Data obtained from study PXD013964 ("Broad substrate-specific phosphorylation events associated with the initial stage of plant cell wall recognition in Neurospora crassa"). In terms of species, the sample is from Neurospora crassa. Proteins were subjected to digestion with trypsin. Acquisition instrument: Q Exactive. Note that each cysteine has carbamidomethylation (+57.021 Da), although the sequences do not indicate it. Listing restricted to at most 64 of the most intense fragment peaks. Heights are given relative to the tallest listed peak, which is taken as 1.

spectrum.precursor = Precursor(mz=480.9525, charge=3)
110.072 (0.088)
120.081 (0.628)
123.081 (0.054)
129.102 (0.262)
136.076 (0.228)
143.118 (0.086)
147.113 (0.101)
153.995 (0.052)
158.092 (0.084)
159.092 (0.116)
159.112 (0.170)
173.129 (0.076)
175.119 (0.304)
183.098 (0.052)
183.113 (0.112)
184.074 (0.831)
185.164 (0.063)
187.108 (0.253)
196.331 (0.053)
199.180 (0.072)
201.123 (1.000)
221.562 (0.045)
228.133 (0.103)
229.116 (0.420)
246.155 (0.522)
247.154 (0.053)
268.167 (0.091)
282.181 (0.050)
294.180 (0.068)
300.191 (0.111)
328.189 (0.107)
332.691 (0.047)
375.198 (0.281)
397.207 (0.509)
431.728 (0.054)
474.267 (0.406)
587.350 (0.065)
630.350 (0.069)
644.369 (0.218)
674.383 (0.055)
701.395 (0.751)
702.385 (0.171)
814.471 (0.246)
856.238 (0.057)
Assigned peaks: 158.092 = y1-NH3 | 159.112 = int VS-CO | 175.119 = y1 | 187.108 = int VS | 201.123 = a2 | 228.133 = int IGG | 229.116 = b2 | 246.155 = y2 | 294.180 = y5++ | 300.191 = a3 | 328.189 = b3 | 375.198 = y3 | 397.207 = b4-H2O | 474.267 = y4 | 587.350 = y5 | 644.369 = y6 | 701.395 = y7 | 814.471 = y8
Call: DLVSVLIGGLVEAR
Confidence: 99%
Mods: none
Monoisotopic mass: 1439.8348 Da
Mass error: +0.6 ppm
Matched intensity: 61%
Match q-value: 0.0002
Order not shown by the fragments: D1-L2, S4-L6